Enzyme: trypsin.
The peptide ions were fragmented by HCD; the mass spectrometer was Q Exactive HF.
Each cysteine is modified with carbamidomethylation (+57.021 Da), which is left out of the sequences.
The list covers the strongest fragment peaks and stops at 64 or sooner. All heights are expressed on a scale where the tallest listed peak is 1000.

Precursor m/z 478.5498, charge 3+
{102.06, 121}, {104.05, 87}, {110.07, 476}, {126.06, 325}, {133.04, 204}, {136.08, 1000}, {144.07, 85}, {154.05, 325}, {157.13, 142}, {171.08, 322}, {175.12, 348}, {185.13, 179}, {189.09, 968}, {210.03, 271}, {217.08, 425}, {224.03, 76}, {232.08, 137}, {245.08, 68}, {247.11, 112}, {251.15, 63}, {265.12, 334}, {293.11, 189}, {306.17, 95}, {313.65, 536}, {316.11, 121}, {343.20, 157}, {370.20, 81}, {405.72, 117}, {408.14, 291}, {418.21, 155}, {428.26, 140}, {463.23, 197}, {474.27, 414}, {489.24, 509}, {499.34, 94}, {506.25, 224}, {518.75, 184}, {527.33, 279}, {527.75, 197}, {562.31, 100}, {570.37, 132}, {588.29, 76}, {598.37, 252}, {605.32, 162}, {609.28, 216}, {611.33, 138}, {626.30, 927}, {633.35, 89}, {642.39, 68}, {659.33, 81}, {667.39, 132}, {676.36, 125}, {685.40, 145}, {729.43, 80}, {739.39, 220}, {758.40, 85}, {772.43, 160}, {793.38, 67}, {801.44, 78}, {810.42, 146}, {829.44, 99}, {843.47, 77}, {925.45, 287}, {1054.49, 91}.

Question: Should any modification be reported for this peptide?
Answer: No modifications to list.

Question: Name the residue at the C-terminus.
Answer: Arginine, R.

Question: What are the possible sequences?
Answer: SEYEDAIHANER (0.99)

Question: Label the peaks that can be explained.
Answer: 136.08 -> imm. Y; 189.09 -> a2; 626.30 -> y5; 313.65 -> y5++; 489.24 -> y4; 110.07 -> imm. H; 217.08 -> b2; 175.12 -> y1; 265.12 -> int. EY-CO; 408.14 -> int. YED; 925.45 -> y8; 739.39 -> y6; 609.28 -> y10++; 463.23 -> y8++; 527.75 -> y9++; 293.11 -> int. EY; 518.75 -> y9-H2O++; 185.13 -> int. AI; 418.21 -> y3; 810.42 -> y7; 157.13 -> int. AI-CO; 316.11 -> int. EDA; 102.06 -> imm. E; 405.72 -> y7++; 1054.49 -> y9; 370.20 -> y6++; 245.08 -> int. ED; 251.15 -> int. IH

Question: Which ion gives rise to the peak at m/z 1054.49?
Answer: m/z 1054.49 represents y9, namely the last 9 residues (EDAIHANER), charge 1+.

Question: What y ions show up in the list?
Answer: y1, y3, y4, y5, y6, y7, y8, y9 and y10.

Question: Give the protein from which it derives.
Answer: Metallo-beta-lactamase domain-containing protein (NITINOP_0943, A0A0S4KRY1), residues 139 to 150.